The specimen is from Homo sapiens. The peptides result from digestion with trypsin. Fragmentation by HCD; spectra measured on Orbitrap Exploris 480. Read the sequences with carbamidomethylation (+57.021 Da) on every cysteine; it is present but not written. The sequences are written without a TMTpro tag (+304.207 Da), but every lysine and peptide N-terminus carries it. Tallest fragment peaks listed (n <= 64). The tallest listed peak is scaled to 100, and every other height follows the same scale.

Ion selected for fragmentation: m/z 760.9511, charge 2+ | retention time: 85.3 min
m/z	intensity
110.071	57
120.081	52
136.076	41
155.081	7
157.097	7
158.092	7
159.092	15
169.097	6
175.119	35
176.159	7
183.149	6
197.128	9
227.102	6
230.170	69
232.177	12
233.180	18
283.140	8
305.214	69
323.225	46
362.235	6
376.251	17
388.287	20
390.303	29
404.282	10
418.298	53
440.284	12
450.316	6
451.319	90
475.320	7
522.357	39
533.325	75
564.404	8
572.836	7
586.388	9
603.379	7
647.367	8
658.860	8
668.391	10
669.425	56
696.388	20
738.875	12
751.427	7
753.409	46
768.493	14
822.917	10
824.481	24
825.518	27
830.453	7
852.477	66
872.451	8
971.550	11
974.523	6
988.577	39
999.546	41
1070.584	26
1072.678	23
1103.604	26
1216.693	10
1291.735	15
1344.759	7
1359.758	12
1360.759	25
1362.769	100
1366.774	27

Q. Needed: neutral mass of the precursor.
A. Result 1519.888 Da; calc: (m/z − 1.00728) × 2.

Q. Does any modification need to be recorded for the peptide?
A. No.

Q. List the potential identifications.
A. IDYGVFAK
Estimated confidence: very high
Also possible: none

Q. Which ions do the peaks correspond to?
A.
451.319 → y1
533.325 → b2
305.214 → whole tag
852.477 → b5
669.425 → y3
418.298 → b1
120.081 → F immonium
753.409 → b4
999.546 → b6
136.076 → Y immonium
988.577 → y6
522.357 → y2
390.303 → a1
825.518 → y5
1103.604 → y7
1070.584 → b7
824.481 → a5
696.388 → b3
768.493 → y4
971.550 → y6-NH3
668.391 → a3
157.097 → GV internal

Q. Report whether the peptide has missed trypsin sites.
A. Count: 0.

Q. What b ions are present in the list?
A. b1, b2, b3, b4, b5, b6 and b7.